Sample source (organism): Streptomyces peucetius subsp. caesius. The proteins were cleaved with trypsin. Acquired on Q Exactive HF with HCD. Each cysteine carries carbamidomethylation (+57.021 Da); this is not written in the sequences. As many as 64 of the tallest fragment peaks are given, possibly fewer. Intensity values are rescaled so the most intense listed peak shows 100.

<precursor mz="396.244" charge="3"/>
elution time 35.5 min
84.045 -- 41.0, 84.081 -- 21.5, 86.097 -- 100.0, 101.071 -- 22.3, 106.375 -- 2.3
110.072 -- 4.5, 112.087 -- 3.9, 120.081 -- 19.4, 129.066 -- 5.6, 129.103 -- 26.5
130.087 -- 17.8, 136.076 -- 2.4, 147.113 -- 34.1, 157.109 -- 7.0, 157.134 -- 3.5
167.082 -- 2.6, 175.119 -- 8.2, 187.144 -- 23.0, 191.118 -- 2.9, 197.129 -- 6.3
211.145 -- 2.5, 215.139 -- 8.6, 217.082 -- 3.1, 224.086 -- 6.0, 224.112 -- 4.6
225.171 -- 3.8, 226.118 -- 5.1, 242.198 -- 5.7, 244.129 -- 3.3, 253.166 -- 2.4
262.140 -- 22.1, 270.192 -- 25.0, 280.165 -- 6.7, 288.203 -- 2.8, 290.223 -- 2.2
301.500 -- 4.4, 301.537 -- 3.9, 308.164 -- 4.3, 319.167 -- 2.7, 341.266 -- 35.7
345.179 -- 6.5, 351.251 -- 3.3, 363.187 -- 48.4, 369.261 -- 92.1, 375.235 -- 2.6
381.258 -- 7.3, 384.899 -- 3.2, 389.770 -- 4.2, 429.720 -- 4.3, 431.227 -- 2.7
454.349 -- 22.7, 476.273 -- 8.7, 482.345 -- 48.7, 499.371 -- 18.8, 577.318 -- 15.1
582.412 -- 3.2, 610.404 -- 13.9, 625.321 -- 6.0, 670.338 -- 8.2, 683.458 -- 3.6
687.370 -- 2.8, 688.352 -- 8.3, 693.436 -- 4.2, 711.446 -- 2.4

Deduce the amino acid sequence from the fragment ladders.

For the precursor at m/z 396.244 in charge state 3+, the neutral mass is 1185.710 Da.

The y series goes from the C-terminus, and its starting value is water plus a proton (19.018):
y1 147.113: +128.095 = K
y2 262.140: +115.027 = D
y3 363.187: +101.047 = T
y4 476.273: +113.086 = L/I
y5 577.318: +101.045 = T
Whole peptide (MH+) minus the last y ion: 609.40 = a gap of unknown composition

For the b series, read from the N-terminus and start from a proton (1.007):
b2 270.192: +269.185 = possibly L/I + R
b3 369.261: +99.069 = V
b4 482.345: +113.084 = L/I
b5 610.404: +128.059 = Q
b6 711.446: +101.042 = T

So far the sequence reads (269.185 Da)VLQTLTDK, with masses in place of the unread parts. Leu and Ile weigh the same, so both are written L.

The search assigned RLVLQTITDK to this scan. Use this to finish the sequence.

RL accounts for the 269.185 gap (calc. 269.185).
Calculated mass 1185.708 Da; observed 1185.710 Da.

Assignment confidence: 99%
Marked peaks: 84.045 (immonium Q-NH3), 84.081 (immonium K-NH3), 86.097 (immonium L/I), 101.071 (immonium Q), 112.087 (immonium R-NH3), 129.103 (y1-H2O), 130.087 (y1-NH3), 147.113 (y1), 187.144 (int TI-CO), 197.129 (int TI-H2O), 215.139 (int TI), 217.082 (int TD), 242.198 (a2), 244.129 (y2-H2O), 253.166 (b2-NH3), 262.140 (y2), 270.192 (b2), 341.266 (a3), 345.179 (y3-H2O), 351.251 (b3-H2O), 363.187 (y3), 369.261 (b3), 454.349 (a4), 476.273 (y4), 482.345 (b4), 577.318 (y5), 582.412 (a5), 610.404 (b5), 683.458 (a6), 687.370 (y6-H2O), 688.352 (y6-NH3), 693.436 (b6-H2O), 711.446 (b6)